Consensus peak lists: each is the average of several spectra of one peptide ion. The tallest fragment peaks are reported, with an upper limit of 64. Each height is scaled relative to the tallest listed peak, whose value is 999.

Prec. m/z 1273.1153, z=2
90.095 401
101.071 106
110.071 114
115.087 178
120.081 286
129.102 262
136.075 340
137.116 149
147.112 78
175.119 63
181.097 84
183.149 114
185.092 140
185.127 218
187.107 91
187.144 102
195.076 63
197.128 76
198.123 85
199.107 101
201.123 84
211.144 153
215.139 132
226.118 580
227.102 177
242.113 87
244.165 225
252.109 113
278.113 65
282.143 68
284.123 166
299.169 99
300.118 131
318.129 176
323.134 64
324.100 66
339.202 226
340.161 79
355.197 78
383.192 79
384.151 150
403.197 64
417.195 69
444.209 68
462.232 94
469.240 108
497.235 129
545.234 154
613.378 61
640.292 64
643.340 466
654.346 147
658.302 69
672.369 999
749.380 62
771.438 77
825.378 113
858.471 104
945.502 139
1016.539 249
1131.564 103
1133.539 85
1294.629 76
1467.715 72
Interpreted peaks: 185.127: y1+ +R[Label:13C(6)15N(4)]; 299.169: y2+ +N; 462.232: y3+ +Y; 672.369: y5+ +PL; 771.438: y6+ +V; 858.471: y7+ +S; 945.502: y8+ +S; 1016.539: y9+ +A; 1131.564: y10+ +D; 1294.629: y11+ +Y; 282.143: y2-NH3+; 339.202: int. PQL; 340.161: int. NPQ; 101.071: immonium Q; 120.081: immonium F; 136.075: immonium Y
Interpretation: GFNPQLFTSGTTYDASSVPLYNR[Label:13C(6)15N(4)]
Match probability: 90%
PTMs: a heavy SILAC label on R23 | Chemical formula: C108[13C]6H167N25[15N]4O37 | Theoretical neutral mass: 2544.2160 Da | Share of listed intensity explained: 34% | Backbone bonds with an ion: 10 of 22 | Protein: Dipeptide-binding protein (dppA, P23847) | Organism: Escherichia coli

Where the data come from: Sample: Escherichia coli. Precursor fragmentation: HCD.